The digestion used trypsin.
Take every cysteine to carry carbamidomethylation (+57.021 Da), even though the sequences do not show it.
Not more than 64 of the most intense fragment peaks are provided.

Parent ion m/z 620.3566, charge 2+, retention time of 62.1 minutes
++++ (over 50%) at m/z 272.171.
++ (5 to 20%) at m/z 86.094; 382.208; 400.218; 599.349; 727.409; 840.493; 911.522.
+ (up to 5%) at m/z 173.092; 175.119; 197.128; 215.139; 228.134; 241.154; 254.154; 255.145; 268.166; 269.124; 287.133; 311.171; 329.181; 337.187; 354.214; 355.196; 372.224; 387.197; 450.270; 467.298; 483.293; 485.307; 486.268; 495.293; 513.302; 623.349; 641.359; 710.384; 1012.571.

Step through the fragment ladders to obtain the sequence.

Given a precursor m/z of 620.3566 and a charge of 2+, the neutral mass equals 1238.699 Da.

Take water plus a proton (19.018) as the start and read the y series from the C-terminus:
y1 175.119: +156.101 = R
y2 272.171: +97.052 = P
y3 387.197: +115.026 = D
y4 486.268: +99.071 = V
y5 599.349: +113.081 = L/I
y6 727.409: +128.060 = Q
y7 840.493: +113.084 = L/I
y8 911.522: +71.029 = A
y9 1012.571: +101.049 = T
Gap between the last y ion and the whole peptide (MH+): 227.13 = a gap that may be A + R, or L/I + N, or Q + V (this step gives no order)

Series: b; read from: N-terminus; start: a proton (1.007):
b 228.134: +227.127 = a gap that may be A + R, or L/I + N, or Q + V (this step gives no order)
b 329.181: +101.047 = T
b 400.218: +71.037 = A
b 513.302: +113.084 = L/I
b 641.359: +128.057 = Q

From these steps alone: [227.127 Da]TALQLVDPR. Each L may be isoleucine.

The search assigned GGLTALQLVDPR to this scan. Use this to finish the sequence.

The gap of 227.127 is GGL, calculated 227.127.
The peptide's calculated mass is 1238.698 Da.

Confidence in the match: 0.99
Explained peaks: [(86.094, "immonium L/I"), (173.092, "int(TA)"), (175.119, "y1+"), (197.128, "int(LT-H2O)"), (215.139, "int(LT)"), (228.134, "b3+"), (255.145, "y2-NH3+"), (272.171, "y2+"), (311.171, "b4-H2O+"), (329.181, "b4+"), (372.224, "a5+"), (382.208, "b5-H2O+"), (387.197, "y3+"), (400.218, "b5+"), (485.307, "a6+"), (486.268, "y4+"), (495.293, "b6-H2O+"), (513.302, "b6+"), (599.349, "y5+"), (623.349, "b7-H2O+"), (641.359, "b7+"), (710.384, "y6-NH3+"), (727.409, "y6+"), (840.493, "y7+"), (911.522, "y8+"), (1012.571, "y9+")]